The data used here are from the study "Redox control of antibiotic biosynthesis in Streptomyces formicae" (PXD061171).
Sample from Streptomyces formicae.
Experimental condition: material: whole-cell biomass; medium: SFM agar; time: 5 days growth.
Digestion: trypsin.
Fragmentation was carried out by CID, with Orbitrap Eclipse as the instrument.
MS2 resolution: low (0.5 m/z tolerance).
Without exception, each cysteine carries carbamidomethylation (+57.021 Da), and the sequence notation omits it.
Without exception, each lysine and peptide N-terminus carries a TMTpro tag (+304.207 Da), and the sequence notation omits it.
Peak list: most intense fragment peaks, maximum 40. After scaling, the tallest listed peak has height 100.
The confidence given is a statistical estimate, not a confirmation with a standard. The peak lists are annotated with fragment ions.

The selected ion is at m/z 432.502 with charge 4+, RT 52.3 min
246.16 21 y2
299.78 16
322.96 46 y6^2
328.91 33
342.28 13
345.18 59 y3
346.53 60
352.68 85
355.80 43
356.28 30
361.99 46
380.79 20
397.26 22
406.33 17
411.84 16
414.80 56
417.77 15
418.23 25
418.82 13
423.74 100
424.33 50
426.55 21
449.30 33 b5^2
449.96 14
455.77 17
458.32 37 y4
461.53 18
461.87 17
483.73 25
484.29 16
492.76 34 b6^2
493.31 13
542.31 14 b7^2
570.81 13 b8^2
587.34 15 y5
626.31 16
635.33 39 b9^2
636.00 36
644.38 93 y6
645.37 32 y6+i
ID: REGIHSVGELVAR (99%)
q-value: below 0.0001
Organism: Streptomyces formicae
Observed mass: 1725.979 Da